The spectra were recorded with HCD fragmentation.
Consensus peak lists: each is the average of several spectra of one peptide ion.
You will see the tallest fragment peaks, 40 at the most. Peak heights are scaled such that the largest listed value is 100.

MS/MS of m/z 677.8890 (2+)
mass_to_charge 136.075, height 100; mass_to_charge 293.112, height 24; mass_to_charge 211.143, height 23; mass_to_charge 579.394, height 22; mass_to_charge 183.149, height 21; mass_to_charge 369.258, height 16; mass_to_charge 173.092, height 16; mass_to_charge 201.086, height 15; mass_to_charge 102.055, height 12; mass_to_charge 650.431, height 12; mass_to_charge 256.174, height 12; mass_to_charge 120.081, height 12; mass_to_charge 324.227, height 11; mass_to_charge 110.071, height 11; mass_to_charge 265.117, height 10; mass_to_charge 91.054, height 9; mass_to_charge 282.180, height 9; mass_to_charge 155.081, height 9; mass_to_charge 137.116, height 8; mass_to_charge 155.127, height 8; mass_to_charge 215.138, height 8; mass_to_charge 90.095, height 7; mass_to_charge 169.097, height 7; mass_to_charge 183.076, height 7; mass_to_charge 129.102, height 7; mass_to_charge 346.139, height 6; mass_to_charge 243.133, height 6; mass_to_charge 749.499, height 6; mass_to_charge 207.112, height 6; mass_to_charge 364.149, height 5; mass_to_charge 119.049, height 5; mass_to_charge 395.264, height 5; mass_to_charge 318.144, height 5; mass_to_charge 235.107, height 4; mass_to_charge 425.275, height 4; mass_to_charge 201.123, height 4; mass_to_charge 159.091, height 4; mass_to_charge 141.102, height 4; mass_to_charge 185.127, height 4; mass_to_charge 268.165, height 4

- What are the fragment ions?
  102.06 → a1
136.08 → immonium Y
137.12 → y1-H2O
141.10 → int(AP-CO)
155.13 → y1
169.10 → int(AP)
173.09 → a2
183.08 → b2-H2O
183.15 → int(PI-CO)
201.09 → b2
207.11 → int(AY-CO)
211.14 → int(PI)
215.14 → int(LT)
235.11 → int(AY)
243.13 → int(EL)
256.17 → y2
265.12 → int(YE-CO)
268.17 → int(VAP)
282.18 → int(API)
293.11 → int(YE)
324.23 → int(PIL)
346.14 → b3-H2O
364.15 → b3
369.26 → y3
395.26 → int(APIL)
425.28 → int(PILT)
579.39 → y5
650.43 → y6
749.50 → y7

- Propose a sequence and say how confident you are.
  {"EAYELVAPILTK(+8)": 0.99}

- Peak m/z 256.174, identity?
  m/z 256.174 = y2; the last 2 residues (TK), charge 1+.

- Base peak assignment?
  m/z 136.075 corresponds to immonium Y, i.e. the immonium ion of tyrosine.

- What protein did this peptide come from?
  6-phosphogluconate dehydrogenase, decarboxylating (gnd, P00350), residues 147 to 158.